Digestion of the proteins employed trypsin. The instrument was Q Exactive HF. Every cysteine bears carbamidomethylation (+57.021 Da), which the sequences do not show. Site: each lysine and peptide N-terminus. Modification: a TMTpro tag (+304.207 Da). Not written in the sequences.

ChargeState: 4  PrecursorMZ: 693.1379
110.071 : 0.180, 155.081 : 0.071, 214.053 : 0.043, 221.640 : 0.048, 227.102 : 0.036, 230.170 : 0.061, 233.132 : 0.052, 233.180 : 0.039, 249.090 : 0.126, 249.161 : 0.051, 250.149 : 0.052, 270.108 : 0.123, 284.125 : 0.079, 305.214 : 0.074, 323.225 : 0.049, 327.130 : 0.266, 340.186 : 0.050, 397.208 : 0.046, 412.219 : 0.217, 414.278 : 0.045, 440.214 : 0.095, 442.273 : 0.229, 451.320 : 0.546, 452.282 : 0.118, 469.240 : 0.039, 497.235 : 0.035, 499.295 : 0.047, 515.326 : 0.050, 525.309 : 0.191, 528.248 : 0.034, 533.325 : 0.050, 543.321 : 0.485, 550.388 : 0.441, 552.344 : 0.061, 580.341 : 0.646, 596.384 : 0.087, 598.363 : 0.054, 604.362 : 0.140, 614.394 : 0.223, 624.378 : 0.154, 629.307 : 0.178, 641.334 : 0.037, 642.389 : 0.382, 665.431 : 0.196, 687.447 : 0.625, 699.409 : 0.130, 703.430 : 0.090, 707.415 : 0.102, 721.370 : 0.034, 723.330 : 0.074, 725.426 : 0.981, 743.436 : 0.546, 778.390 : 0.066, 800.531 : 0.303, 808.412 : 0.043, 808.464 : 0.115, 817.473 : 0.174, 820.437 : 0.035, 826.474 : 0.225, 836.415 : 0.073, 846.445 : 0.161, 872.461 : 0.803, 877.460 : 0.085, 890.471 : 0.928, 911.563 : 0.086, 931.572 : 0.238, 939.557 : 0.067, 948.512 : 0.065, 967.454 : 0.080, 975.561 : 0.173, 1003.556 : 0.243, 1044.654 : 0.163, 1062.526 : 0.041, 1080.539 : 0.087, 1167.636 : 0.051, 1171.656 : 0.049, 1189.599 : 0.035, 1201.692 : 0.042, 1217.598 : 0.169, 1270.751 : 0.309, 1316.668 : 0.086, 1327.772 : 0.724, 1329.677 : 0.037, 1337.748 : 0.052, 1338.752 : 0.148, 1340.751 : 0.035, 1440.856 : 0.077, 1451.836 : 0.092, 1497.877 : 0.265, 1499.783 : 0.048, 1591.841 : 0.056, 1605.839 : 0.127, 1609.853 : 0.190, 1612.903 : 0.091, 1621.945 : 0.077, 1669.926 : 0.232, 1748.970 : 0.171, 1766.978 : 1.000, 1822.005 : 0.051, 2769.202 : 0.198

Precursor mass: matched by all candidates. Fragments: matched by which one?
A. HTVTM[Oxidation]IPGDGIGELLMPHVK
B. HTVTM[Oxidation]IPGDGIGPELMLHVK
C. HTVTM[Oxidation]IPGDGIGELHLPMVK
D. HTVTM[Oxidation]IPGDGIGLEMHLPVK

B, which is HTVTM[Oxidation]IPGDGIGPELMLHVK.

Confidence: very strong
What each peak is: y14 at 1766.978 | b4-H2O at 725.426 | b5 at 890.471 | b5-H2O at 872.461 | y9 at 1327.772 | y3 at 687.447 | y1 at 451.320 | b4 at 743.436 | b2 at 543.321 | y2 at 550.388 | b3 at 642.389 | y8 at 1270.751 | y4 at 800.531 | internal PGDG at 327.130 | y11 at 1497.877 | b6 at 1003.556 | y5 at 931.572 | y13 at 1669.926 | b1 at 442.273 | b5-CH4SO at 826.474 | a3 at 614.394 | b2-H2O at 525.309 | Imm-H at 110.071 | a6 at 975.561 | y14-H2O at 1748.970 | y6 at 1044.654 | b3-H2O at 624.378 | internal TM[Oxidation] at 249.090 | internal PGD at 270.108 | internal PGDGI at 440.214 | y12 at 1612.903 | internal GPE at 284.125 | y10 at 1440.856 | intact tag at 305.214 | internal PG at 155.081 | b6-CH4SO at 939.557 | internal PEL at 340.186 | a2 at 515.326 | b12 at 1499.783 | b1²⁺ at 221.640 | internal IGPE at 397.208 | a1 at 414.278 | b10 at 1329.677 | internal PE at 227.102 | internal PGDGIG at 497.235 | internal PELMLH at 721.370